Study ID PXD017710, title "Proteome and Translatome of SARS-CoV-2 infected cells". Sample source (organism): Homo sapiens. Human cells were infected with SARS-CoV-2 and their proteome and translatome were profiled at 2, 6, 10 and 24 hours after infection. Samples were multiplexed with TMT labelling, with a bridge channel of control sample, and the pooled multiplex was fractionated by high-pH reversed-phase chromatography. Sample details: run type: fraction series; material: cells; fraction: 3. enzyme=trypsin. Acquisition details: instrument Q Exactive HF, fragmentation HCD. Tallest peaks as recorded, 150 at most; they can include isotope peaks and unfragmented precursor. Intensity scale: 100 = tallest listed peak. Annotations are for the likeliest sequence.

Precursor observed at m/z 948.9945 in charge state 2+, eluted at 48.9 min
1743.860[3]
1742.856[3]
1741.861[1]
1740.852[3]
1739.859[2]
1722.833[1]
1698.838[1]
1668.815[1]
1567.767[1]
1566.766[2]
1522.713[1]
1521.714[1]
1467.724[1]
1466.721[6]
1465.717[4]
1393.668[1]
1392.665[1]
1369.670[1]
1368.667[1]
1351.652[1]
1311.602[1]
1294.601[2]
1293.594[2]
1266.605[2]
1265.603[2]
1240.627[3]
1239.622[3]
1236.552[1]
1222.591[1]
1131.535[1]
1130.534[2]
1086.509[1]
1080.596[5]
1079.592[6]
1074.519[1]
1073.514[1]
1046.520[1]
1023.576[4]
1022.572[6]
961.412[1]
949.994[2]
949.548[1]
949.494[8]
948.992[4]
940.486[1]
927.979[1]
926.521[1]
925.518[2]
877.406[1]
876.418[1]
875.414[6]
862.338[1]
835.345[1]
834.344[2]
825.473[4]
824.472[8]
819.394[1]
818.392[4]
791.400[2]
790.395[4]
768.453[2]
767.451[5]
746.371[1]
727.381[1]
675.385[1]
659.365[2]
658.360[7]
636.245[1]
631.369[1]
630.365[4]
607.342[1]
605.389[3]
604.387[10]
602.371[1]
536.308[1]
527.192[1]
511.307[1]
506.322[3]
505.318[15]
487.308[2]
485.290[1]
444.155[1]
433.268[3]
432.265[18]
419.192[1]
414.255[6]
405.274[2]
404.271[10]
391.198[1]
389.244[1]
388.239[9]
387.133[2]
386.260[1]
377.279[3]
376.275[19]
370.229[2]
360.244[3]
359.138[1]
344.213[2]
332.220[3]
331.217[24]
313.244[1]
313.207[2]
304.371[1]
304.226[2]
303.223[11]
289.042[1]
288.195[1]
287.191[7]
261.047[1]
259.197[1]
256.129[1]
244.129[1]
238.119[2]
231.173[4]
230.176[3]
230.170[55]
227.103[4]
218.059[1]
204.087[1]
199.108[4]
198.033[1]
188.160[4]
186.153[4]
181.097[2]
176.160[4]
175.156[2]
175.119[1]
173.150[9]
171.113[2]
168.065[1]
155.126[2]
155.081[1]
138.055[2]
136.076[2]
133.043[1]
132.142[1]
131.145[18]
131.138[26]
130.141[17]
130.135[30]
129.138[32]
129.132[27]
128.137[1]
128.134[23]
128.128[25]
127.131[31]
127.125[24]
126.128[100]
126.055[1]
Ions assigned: 126.128 reporter; 127.125 reporter; 127.131 reporter; 128.128 reporter; 128.134 reporter; 128.137 reporter; 129.132 reporter; 129.138 reporter; 130.135 reporter; 130.141 reporter; 131.138 reporter; 131.145 reporter; 132.142 reporter 13C; 133.043 C(cam) immonium; 136.076 Y immonium; 155.081 internal GP; 171.113 internal TP-CO; 181.097 internal TP-H2O; 199.108 internal TP; 218.059 internal C(cam)G; 227.103 internal PE; 230.170 tag ion; 231.173 tag ion 13C; 238.119 internal GPT-H2O; 256.129 internal GPT; 303.223 a1; 304.226 a1 13C; 331.217 b1; 332.220 b1 13C; 376.275 y1; 377.279 y1 13C; 387.133 internal PEC(cam); 404.271 a2; 405.274 a2 13C; 414.255 b2-H2O; 419.192 internal PTGY; 432.265 b2; 433.268 b2 13C; 444.155 internal PEC(cam)G; 487.308 y2-H2O; 505.318 y2; 506.322 y2 13C; 511.307 b3-H2O; 604.387 y3; 605.389 y3 13C; 630.365 a4; 631.369 a4 13C; 658.360 b4; 659.365 b4 13C; 767.451 y4; 768.453 y4 13C; 790.395 a5; 791.400 a5 13C; 818.392 b5; 819.394 b5 13C; 824.472 y5; 825.473 y5 13C; 875.414 b6; 876.418 b6 13C; 925.518 y6; 926.521 y6 13C; 940.486 p-NH3++; 948.992 p++; 949.494 p++ 13C; 949.994 p++ 13C2; 1022.572 y7; 1023.576 y7 13C; 1073.514 b8; 1074.519 b8 13C; 1079.592 y8; 1080.596 y8 13C; 1130.534 b9; 1131.535 b9 13C; 1222.591 y9-NH3; 1239.622 y9; 1240.627 y9 13C; 1265.603 a10; 1266.605 a10 13C; 1293.594 b10; 1294.601 b10 13C; 1368.667 y10; 1369.670 y10 13C; 1392.665 b11; 1393.668 b11 13C; 1465.717 y11; 1466.721 y11 13C; 1467.724 y11 13C2; 1521.714 b12; 1522.713 b12 13C; 1566.766 y12; 1567.767 y12 13C
Proposed sequence: (tmt)-TTPEC(cam)GPTGYVEK(tmt) (99%)
Modifications: a TMT 6/10/11-plex tag on the N-terminus, carbamidomethylation on C5 and a TMT 6/10/11-plex tag on K13; Mass error: +2.1 ppm; Taxon: Homo sapiens